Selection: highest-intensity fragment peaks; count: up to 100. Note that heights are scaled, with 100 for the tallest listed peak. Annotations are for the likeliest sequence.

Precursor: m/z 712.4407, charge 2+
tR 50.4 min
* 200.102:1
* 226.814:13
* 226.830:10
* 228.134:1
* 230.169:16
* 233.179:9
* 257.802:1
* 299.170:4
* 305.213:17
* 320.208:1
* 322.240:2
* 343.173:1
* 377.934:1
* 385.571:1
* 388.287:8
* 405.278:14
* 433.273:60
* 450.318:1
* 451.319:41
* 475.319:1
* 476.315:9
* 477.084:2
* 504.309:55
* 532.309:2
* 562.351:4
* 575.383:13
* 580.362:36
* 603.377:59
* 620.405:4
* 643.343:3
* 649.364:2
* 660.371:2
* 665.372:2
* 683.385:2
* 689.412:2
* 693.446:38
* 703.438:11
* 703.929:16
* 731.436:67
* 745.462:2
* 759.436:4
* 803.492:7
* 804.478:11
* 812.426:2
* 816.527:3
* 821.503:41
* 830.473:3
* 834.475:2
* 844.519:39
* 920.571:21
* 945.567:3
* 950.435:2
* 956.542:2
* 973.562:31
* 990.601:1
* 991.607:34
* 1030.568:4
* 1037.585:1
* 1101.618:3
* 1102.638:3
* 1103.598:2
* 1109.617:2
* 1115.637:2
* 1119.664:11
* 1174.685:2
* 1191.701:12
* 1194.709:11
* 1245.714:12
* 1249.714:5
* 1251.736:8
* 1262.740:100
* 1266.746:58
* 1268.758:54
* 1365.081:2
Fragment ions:
b4 731.44
b1 433.27
b3 603.38
b2 504.31
y1 451.32
y4 821.50
b5 844.52
y3 693.45
y2 580.36
y6 991.61
b6 973.56
y5 920.57
whole tag 305.21
parent-NH3 2+ 703.93
a1 405.28
a3 575.38
parent-H2O 2+ 703.44
y4-NH3 804.48
a2 476.32
y4-H2O 803.49
y2-H2O 562.35
internal-AVQ 299.17
a6 945.57
a5 816.53
b6-NH3 956.54
internal-VQ 228.13
Ranking:
1. (+304.21)-QAVQIEK(+304.21): 99%
Modifications: a TMTpro tag on the N-terminus and a TMTpro tag on K7; Formula: C51[13C]14H112N12[15N]4O18; Calculated monoisotopic mass: 1422.8692 Da; Precursor error: -1.6 ppm; Matched intensity: 62%; Cleavages seen: 6 of 6; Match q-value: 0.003; Neutral mass: 1422.867 Da; Stretches of unproven order: none

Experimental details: Enzyme used for proteolysis: trypsin. Instrument: Orbitrap Fusion Lumos.